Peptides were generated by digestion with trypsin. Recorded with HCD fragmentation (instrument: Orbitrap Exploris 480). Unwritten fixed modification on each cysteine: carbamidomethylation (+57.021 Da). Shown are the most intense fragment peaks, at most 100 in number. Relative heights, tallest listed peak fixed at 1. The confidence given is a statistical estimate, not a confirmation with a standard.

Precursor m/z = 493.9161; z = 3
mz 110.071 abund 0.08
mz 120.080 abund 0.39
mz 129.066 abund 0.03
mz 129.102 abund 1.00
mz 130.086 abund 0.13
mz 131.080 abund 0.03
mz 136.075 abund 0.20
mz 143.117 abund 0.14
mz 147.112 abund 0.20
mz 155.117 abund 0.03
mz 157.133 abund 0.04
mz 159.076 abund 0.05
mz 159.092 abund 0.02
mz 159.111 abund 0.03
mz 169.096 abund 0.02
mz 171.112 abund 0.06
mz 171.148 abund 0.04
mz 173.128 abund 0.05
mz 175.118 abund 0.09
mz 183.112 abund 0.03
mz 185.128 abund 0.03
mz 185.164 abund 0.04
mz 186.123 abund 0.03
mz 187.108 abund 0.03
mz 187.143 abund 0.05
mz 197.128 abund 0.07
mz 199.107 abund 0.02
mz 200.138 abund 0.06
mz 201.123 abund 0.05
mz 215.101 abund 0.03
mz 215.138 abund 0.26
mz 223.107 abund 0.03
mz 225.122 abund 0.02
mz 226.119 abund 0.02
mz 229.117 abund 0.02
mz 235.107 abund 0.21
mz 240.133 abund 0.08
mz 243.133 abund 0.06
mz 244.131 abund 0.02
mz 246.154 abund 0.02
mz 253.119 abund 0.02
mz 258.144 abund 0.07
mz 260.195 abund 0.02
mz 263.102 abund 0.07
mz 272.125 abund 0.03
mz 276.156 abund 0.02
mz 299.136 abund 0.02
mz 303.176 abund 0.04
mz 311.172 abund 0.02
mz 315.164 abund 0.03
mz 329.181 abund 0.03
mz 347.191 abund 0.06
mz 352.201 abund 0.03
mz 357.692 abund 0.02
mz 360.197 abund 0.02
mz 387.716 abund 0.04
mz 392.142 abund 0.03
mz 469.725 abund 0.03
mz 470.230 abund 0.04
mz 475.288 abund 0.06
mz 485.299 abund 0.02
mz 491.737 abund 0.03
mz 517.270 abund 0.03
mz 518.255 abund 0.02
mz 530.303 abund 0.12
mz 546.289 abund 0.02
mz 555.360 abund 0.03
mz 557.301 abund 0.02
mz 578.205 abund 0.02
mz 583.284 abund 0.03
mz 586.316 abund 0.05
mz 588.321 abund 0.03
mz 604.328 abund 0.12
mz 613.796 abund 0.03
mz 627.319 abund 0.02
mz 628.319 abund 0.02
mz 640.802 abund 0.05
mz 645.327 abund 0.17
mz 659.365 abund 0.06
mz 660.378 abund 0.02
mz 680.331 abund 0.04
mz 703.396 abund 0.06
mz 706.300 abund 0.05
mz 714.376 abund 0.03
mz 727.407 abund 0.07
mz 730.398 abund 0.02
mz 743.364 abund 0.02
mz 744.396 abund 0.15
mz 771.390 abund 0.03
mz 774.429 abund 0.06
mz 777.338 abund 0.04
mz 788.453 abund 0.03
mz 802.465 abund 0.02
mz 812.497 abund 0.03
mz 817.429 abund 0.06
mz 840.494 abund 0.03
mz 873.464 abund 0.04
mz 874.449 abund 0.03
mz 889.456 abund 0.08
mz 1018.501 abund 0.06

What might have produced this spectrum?
AKDFEDAVEKAEK 99%

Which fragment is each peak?
y1	147.112
y2	276.156
y3	347.191
y4	475.288
y5	604.328
y6	703.396
y6++	352.201
y7	774.429
y7++	387.716
y8	889.456
y9	1018.501
y10++	583.284
y11++	640.802
b2	200.138
b3	315.164
b6	706.300
b7	777.338
y1-H2O	129.102
y1-NH3	130.086
y2-H2O	258.144
y3-H2O	329.181
y5-H2O	586.316
b2-NH3	183.112
b4-NH3++	223.107
int(DFE)	392.142
immonium F	120.080

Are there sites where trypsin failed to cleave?
2 altogether: after K2 and K10.

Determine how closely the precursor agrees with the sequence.
Expected m/z 493.9157; deviation +0.8 ppm.